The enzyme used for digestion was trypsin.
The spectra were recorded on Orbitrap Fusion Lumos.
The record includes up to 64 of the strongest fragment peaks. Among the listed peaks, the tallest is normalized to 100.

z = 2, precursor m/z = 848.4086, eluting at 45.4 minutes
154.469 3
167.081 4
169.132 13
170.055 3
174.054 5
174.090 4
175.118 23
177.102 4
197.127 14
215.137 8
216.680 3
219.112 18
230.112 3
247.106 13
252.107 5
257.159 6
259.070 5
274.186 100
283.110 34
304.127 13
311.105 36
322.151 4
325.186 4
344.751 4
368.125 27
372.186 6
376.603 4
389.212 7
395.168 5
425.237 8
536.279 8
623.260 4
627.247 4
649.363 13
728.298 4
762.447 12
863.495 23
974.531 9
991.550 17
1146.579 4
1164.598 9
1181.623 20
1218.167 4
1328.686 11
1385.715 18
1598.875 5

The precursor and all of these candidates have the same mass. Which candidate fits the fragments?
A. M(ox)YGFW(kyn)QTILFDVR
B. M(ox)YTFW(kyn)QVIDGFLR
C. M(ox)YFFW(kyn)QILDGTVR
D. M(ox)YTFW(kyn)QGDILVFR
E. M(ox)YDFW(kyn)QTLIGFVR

M(ox)YGFW(kyn)QTILFDVR, labeled A. The number of matched b and y ions is 13 for A, 3 for B, 4 for C, 4 for D and 4 for E.

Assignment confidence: 90%
Peak identities:
| m/z | ion |
|---|---|
| 175.12 | y1+ |
| 197.13 | internal TI-H2O |
| 215.14 | internal TI |
| 230.11 | internal QT |
| 247.11 | b2-CH4SO+ |
| 257.16 | y2-NH3+ |
| 274.19 | y2+ |
| 283.11 | a2+ |
| 304.13 | b3-CH4SO+ |
| 311.11 | b2+ |
| 368.13 | b3+ |
| 372.19 | y3-NH3+ |
| 389.21 | y3+ |
| 395.17 | internal GFW(kyn) |
| 536.28 | y4+ |
| 649.36 | y5+ |
| 762.45 | y6+ |
| 863.50 | y7+ |
| 974.53 | y8-NH3+ |
| 991.55 | y8+ |
| 1164.60 | y9-NH3+ |
| 1181.62 | y9+ |
| 1328.69 | y10+ |
| 1385.72 | y11+ |